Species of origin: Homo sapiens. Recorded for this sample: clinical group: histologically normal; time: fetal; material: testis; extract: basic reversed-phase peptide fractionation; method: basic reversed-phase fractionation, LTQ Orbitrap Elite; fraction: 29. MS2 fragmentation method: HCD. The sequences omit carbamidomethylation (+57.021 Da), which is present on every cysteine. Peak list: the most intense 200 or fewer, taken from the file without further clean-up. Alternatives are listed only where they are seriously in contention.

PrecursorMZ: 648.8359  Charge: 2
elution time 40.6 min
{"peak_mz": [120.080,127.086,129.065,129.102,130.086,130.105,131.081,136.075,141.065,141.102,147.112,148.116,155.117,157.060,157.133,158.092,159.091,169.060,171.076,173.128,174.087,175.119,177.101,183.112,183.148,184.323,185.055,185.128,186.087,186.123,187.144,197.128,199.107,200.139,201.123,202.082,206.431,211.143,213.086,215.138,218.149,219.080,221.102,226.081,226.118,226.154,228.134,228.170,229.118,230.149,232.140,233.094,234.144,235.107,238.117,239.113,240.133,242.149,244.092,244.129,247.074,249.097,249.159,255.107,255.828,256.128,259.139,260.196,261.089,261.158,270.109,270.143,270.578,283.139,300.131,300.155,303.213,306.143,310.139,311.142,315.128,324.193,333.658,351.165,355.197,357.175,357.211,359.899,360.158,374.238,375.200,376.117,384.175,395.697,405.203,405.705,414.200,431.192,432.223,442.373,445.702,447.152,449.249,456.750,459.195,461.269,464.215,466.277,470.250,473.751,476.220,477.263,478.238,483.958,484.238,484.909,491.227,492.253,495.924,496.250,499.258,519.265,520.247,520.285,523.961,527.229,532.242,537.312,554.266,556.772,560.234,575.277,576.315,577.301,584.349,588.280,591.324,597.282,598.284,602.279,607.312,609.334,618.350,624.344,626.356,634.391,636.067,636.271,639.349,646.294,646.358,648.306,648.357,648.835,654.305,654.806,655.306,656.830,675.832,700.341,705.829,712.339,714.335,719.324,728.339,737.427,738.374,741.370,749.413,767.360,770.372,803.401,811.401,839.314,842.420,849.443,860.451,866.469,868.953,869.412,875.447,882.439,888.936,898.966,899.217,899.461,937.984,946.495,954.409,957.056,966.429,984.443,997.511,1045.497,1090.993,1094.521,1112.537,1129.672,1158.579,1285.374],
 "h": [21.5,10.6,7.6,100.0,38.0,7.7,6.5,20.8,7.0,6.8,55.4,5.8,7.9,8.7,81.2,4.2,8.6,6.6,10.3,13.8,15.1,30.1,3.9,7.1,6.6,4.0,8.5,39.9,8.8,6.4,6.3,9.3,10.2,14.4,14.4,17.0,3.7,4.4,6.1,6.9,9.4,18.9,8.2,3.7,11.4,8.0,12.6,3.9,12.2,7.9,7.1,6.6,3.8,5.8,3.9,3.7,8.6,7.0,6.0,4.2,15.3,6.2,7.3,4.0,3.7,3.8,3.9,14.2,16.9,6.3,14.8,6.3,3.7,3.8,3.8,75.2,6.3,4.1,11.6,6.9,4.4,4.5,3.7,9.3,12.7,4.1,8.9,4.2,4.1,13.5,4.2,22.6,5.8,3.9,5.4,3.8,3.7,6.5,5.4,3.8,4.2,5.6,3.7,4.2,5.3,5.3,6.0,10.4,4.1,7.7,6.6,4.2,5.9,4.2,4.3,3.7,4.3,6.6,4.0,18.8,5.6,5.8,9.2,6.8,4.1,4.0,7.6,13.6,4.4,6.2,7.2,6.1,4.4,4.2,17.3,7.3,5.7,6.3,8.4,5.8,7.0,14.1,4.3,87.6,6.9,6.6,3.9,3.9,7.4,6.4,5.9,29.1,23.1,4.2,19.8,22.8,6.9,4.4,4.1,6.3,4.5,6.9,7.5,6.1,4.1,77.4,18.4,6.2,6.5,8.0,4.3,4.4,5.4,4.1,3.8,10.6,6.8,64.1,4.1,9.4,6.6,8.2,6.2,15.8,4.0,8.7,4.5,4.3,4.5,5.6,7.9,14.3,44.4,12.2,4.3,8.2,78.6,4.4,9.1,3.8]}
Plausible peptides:
* ALDMEISAYRK, 99%
Elemental formula: C56H93N15O18S; Calculated mass: 1295.6544 Da; Matched intensity: 46%; Protein match: Lamin-B1 (LMNB1, P20700); Residues: 369-379; Species: Homo sapiens; Neutral mass: 1295.657 Da; Order taken from the database: A1-L2
Explained peaks: 129.102 [y1-H2O], 130.086 [y1-NH3], 130.105 [y1-H2O M+1], 136.075 [imm Y], 147.112 [y1], 148.116 [y1 M+1], 157.133 [a2], 173.128 [int IS-CO], 183.112 [int IS-H2O], 185.128 [b2], 201.123 [int IS], 219.080 [int DM-CO], 229.118 [int LD], 233.094 [int ME-CO], 235.107 [int AY], 247.074 [int DM], 261.089 [int ME], 300.155 [b3], 303.213 [y2], 360.158 [int LDM], 376.117 [int DME], 431.192 [b4], 449.249 [y3-NH3], 466.277 [y3], 478.238 [int SAYR], 499.258 [y8++], 520.285 [y4-NH3], 532.242 [a5], 537.312 [y4], 556.772 [y9++], 560.234 [b5], 607.312 [y5-NH3], 624.344 [y5], 648.835 [p++], 737.427 [y6], 849.443 [y7-NH3], 866.469 [y7], 997.511 [y8], 1094.521 [y9-H2O], 1112.537 [y9]